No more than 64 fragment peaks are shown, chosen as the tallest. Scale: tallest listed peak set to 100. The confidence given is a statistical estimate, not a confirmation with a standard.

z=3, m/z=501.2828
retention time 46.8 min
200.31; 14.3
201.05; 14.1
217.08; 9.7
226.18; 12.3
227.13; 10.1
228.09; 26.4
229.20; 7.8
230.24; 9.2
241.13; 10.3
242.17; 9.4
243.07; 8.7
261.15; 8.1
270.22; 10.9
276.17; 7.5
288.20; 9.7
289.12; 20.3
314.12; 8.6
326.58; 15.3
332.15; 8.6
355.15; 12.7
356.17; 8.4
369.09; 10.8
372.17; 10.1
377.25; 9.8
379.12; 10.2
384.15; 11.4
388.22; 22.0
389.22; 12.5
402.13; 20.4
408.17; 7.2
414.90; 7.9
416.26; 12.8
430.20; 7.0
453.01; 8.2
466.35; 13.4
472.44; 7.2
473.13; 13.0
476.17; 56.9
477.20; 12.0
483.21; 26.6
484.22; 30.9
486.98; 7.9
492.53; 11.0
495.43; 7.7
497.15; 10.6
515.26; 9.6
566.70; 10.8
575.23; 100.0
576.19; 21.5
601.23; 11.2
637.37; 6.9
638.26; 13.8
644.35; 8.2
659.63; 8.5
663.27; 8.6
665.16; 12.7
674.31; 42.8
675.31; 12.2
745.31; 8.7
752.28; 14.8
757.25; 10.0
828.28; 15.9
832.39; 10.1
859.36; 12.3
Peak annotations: [(276.17, "y2"), (476.17, "y4"), (575.23, "y5"), (288.20, "y5(2+)"), (674.31, "y6"), (745.31, "y7"), (859.36, "y8"), (430.20, "y8(2+)"), (638.26, "y12(2+)"), (228.09, "b2"), (402.13, "b4"), (515.26, "b5"), (757.25, "b7"), (379.12, "b7(2+)"), (828.28, "b8"), (414.90, "b8(2+)"), (372.17, "y3-NH3"), (497.15, "b5-H2O"), (495.43, "parent-H2O(3+)"), (477.20, "y4 M+1"), (576.19, "y5 M+1"), (675.31, "y6 M+1")]
Peptide: NISSLQNAVVSITR (0.99)
Theoretical neutral mass: 1500.8260 Da; Explained intensity: 47%; Bond coverage: 9 of 13; Species: Bacillus subtilis

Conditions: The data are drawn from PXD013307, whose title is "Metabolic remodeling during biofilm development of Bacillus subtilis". The sample is from Bacillus subtilis subsp. subtilis NCIB 3610 = ATCC 6051 = DSM 10. Peptides were generated by digestion with trypsin. Precursor fragmentation: HCD. Fragments were measured at unit resolution, so match them within 0.5 m/z.